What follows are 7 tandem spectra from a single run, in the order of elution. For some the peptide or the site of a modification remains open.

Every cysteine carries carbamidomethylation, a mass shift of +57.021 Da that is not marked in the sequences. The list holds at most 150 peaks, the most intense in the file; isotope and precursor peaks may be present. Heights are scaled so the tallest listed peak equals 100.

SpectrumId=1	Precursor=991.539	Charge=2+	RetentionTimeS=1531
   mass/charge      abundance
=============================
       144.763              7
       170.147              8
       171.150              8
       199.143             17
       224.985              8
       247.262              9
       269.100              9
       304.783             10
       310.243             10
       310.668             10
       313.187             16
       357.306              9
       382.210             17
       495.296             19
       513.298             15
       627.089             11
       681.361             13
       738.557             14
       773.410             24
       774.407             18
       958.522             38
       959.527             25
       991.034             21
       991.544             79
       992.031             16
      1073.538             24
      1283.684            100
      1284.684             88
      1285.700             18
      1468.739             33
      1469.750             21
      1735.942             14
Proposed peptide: VVNSLGQPIDGKGPIETEK at M+1
Assignment confidence: fairly confident, 90%
Theoretical neutral mass: 1980.0528 Da | Bonds covered: 7 of 18 | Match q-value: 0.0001 | Protein: ATP synthase subunit alpha (atpA, B0MFM7) | Order taken from the database: S4-L5, G6-Q7, P8-I9, G11-K12, G13-K19
Fragment annotation: 773.41: y7, 958.52: y9, 1073.54: y10, 1283.68: y12, 1468.74: y14, 199.14: b2, 313.19: b3, 513.30: b5, 382.21: b4-H2O, 495.30: b5-H2O, 681.36: b7-NH3, 171.15: a2, 991.03: parent(2+), 774.41: y7 isotope, 959.53: y9 isotope, 991.54: parent(2+) isotope, 1284.68: y12 isotope, 1469.75: y14 isotope

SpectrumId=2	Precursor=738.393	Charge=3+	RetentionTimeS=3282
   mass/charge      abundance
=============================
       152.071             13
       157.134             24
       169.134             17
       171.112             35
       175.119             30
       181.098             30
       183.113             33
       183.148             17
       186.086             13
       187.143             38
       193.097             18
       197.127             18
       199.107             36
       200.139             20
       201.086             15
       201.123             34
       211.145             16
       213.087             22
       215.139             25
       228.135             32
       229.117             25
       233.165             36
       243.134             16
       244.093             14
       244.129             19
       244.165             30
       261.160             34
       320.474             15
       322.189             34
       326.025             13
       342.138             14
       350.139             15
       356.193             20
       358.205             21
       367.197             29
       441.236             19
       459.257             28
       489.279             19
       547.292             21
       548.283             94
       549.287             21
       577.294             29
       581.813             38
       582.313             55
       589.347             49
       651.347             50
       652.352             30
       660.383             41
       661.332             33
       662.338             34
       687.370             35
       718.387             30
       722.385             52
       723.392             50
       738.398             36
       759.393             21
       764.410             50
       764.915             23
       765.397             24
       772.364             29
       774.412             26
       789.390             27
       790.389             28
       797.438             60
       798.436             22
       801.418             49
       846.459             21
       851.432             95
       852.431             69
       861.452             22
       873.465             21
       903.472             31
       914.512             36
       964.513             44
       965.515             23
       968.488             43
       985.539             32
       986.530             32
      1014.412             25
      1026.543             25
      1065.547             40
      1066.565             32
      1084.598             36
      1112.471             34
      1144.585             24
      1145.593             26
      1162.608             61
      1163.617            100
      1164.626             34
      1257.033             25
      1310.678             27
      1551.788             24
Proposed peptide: VAGQANTFIFPTIEAGNLGYK at M+2
Assignment confidence: confident, 98%
Theoretical neutral mass: 2210.1372 Da | Bonds covered: 11 of 20 | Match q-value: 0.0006 | Protein: Phosphate acetyltransferase (pta, E6MEX0) | Order taken from the database: V1-A2, A5-F8, I9-F10, G16-L18, G19-K21
Fragment annotation: 367.20: y3, 651.35: y6, 722.39: y7, 851.43: y8, 964.51: y9, 1065.55: y10, 1162.61: y11, 581.81: y11(2+), 171.11: b2, 228.14: b3, 356.19: b4, 789.39: b8, 577.29: y5-NH3, 1144.59: y11-H2O, 1145.59: y11-NH3, 772.36: b8-NH3, 200.14: a3, 441.24: internal-PTIE, 459.26: internal-IFPT, 582.31: y11(2+) isotope, 652.35: y6 isotope, 723.39: y7 isotope, 790.39: b8 isotope, 852.43: y8 isotope, 965.52: y9 isotope, 1163.62: y11 isotope, 1164.63: y11 2nd isotope

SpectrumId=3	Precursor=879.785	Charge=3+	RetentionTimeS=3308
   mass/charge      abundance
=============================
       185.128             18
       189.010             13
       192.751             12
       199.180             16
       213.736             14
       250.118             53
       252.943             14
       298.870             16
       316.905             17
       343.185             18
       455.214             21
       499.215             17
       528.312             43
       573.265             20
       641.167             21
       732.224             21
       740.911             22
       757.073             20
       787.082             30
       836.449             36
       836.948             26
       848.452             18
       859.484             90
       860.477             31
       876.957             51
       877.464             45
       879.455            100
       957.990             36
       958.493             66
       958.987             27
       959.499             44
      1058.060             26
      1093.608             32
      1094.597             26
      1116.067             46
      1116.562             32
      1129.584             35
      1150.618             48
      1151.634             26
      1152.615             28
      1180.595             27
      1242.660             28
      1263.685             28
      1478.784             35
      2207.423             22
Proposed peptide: NYKDSIYCIGSALGPHPFPLMVR at M+2
Assignment confidence: fairly confident, 90%
Theoretical neutral mass: 2634.3087 Da | Bonds covered: 8 of 22 | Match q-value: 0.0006 | Protein: Tryptophan synthase beta chain (trpB, B0MDJ5) | Order taken from the database: N1-D4, S5-I6, Y7-I9, G10-A12, P15-H16, P17-L20, M21-R23
Fragment annotation: 859.48: y7, 1093.61: y9, 1150.62: y10, 1263.69: y11, 1478.78: y14, 957.99: y17(2+), 1058.06: y19(2+), 1116.07: b20(2+), 250.12: a2, 958.49: y17(2+) isotope, 958.99: y17(2+) 2nd isotope, 1116.56: b20(2+) isotope

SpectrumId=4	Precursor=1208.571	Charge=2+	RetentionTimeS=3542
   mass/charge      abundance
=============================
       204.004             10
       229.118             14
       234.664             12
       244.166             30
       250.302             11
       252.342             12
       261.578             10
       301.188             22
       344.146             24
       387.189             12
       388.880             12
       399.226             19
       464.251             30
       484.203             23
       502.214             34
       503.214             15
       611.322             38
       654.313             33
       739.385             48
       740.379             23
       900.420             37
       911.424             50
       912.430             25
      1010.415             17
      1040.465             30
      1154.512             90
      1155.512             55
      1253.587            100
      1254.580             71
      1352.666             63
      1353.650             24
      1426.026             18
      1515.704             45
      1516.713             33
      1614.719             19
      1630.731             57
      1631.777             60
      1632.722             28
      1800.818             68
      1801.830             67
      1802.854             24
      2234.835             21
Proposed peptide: SALDDLGLDYVVNEGDGAFYGPK at M+1
Assignment confidence: confident, 99%
Theoretical neutral mass: 2414.1278 Da | Bonds covered: 15 of 22 | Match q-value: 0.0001 | Protein: Threonine--tRNA ligase (thrS, B0MD04) | Order taken from the database: S1-D4, G7-L8, G15-D16, G17-A18, P22-K23
Fragment annotation: 244.17: y2, 301.19: y3, 464.25: y4, 611.32: y5, 739.39: y7, 911.42: y9, 1040.47: y10, 1154.51: y11, 1253.59: y12, 1352.67: y13, 1515.70: y14, 1630.73: y15, 1800.82: y17, 387.19: b4, 502.21: b5, 900.42: b9, 484.20: b5-H2O, 654.31: b7-H2O, 229.12: internal-LD, 344.15: internal-LDD, 399.23: internal-DLGL, 503.21: b5 isotope, 912.43: y9 isotope, 1155.51: y11 isotope, 1254.58: y12 isotope, 1516.71: y14 isotope, 1801.83: y17 isotope

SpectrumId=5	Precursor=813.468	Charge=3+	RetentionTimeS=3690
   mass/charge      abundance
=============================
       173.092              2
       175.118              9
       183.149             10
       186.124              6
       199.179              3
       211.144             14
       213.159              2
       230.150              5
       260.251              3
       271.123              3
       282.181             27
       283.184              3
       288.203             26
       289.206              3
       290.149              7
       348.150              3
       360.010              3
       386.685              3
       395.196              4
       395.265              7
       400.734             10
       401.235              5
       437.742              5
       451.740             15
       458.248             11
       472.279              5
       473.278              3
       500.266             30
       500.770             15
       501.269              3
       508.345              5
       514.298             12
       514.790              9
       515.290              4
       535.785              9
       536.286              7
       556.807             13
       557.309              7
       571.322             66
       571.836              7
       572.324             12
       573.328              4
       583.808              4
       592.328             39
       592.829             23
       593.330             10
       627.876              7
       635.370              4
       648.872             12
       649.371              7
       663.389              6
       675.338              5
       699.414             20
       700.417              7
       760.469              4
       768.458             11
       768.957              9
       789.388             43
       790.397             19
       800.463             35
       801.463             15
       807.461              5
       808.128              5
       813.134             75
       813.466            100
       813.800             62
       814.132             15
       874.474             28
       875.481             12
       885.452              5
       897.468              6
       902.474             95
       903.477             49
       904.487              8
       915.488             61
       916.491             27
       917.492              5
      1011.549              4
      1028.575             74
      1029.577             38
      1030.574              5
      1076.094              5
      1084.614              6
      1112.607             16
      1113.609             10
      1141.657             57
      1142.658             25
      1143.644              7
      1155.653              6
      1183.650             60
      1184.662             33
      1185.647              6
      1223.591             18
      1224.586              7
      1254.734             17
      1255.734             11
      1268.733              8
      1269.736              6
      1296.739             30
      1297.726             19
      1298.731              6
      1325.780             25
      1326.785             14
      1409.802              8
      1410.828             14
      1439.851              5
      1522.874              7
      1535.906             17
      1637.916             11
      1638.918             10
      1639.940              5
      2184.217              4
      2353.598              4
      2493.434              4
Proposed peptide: FREELNIPIAILLDTKGPEIR at M+1
Assignment confidence: confident, 99%
Theoretical neutral mass: 2436.3740 Da | Bonds covered: 15 of 20 | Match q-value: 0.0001 | Protein: Pyruvate kinase (pyk, B0M9Z8) | Order taken from the database: F1-L5, P18-E19
Fragment annotation: 175.12: y1, 288.20: y2, 514.30: y4, 571.32: y5, 699.41: y6, 800.46: y7, 400.73: y7(2+), 915.49: y8, 458.25: y8(2+), 1028.58: y9, 514.79: y9(2+), 1141.66: y10, 1254.73: y11, 627.88: y11(2+), 1325.78: y12, 663.39: y12(2+), 1535.91: y14, 768.46: y14(2+), 675.34: b5, 789.39: b6, 395.20: b6(2+), 902.47: b7, 451.74: b7(2+), 500.27: b8(2+), 1112.61: b9, 556.81: b9(2+), 1183.65: b10, 592.33: b10(2+), 1296.74: b11, 648.87: b11(2+), 1409.80: b12, 1522.87: b13, 1637.92: b14, 897.47: y8-H2O, 1011.55: y9-NH3, 386.69: b6-NH3(2+), 885.45: b7-NH3, 583.81: b10-NH3(2+), 874.47: a7, 1084.61: a9, 1155.65: a10, 1268.73: a11, 807.46: parent-NH3(3+), 813.13: parent(3+), 183.15: internal-IP-CO, 186.12: internal-KG, 211.14: internal-IP, 230.15: internal-TK, 282.18: internal-PIA, 395.27: internal-IPIA, 508.35: internal-PIAIL, 283.18: internal-PIA isotope, 289.21: y2 isotope, 401.24: y7(2+) isotope, 500.77: b8(2+) isotope, 501.27: b8(2+) 2nd isotope, 515.29: y9(2+) isotope, 557.31: b9(2+) isotope, 572.32: y5 isotope, 573.33: y5 2nd isotope, 592.83: b10(2+) isotope, 593.33: b10(2+) 2nd isotope, 649.37: b11(2+) isotope, 700.42: y6 isotope, 768.96: y14(2+) isotope, 790.40: b6 isotope, 801.46: y7 isotope, 813.47: parent(3+) isotope, 813.80: parent(3+) 2nd isotope, 814.13: parent(3+) 3rd isotope, 875.48: a7 isotope, 903.48: b7 isotope, 904.49: b7 2nd isotope, 916.49: y8 isotope, 917.49: y8 2nd isotope, 1029.58: y9 isotope, 1030.57: y9 2nd isotope, 1113.61: b9 isotope, 1142.66: y10 isotope, 1184.66: b10 isotope, 1255.73: y11 isotope, 1269.74: a11 isotope, 1326.79: y12 isotope, 1638.92: b14 isotope

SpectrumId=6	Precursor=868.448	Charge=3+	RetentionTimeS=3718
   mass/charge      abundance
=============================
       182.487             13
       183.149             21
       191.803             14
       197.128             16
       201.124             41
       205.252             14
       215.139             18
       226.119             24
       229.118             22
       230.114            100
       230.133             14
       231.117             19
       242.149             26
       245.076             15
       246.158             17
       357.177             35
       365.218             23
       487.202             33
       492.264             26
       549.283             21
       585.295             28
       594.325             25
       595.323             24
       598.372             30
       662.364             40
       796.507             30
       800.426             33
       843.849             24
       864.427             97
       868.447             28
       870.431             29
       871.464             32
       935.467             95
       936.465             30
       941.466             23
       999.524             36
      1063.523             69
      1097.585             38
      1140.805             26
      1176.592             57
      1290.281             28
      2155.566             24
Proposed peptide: IENVEGVENIESIIQASDGIM(+15.99)VAR at M+1
Assignment confidence: fairly confident, 90%
Theoretical neutral mass: 2601.2956 Da | Bonds covered: 10 of 23 | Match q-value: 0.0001 | Protein: Pyruvate kinase (pyk, B0M9Z8) | Order taken from the database: I1-N3, V4-E5, G6-E8, N9-I13, S17-D18, G19-I20, M21-V22, A23-R24
Fragment annotation: 246.16: y2, 492.26: y4, 662.36: y6, 864.43: y8, 935.47: y9, 1063.52: y10, 1176.59: y11, 357.18: b3, 585.30: b5, 870.43: b8, 598.37: y6-CH4SO, 800.43: y8-CH4SO, 871.46: y9-CH4SO, 999.52: y10-CH4SO, 215.14: a2, 201.12: internal-SI, 229.12: internal-VE, 242.15: internal-IQ, 936.47: y9 isotope

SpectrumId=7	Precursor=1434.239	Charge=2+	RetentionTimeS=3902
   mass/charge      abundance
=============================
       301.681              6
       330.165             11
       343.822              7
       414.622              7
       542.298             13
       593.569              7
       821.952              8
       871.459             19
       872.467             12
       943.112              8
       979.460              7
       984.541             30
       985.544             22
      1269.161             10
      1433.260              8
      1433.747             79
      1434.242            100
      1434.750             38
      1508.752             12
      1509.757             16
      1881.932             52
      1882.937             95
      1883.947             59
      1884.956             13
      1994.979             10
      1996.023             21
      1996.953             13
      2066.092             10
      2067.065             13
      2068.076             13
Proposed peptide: TLDIGGDKALPYLGLETEEN(+0.98)PFLGFR at M+1
Assignment confidence: tentative, 40%
Runners-up: TLDIGGDKALPYLGLETEENPFLGFR at M+2 - doubtful, 20%
Fragment annotation, taking the likeliest candidate: 1882.94: y16, 1996.02: y17, 2067.07: y18, 1269.16: y23(2+), 330.17: b3, 871.46: b9, 984.54: b10, 1433.75: parent(2+), 872.47: b9 isotope, 985.54: b10 isotope, 1434.24: parent(2+) isotope, 1434.75: parent(2+) 2nd isotope, 1883.95: y16 isotope, 1884.96: y16 2nd isotope, 2068.08: y18 isotope

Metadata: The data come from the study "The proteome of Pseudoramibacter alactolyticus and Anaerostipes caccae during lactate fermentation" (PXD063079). Species in the dataset: Anaerostipes caccae and Pseudoramibacter alactolyticus. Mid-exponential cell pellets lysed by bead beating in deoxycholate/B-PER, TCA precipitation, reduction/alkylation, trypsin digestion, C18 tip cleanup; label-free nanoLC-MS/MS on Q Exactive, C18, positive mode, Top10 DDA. Experimental condition: material: cells; time: mid-exponential phase. Enzyme used for proteolysis: trypsin. Note that the data were acquired on Q Exactive with HCD fragmentation.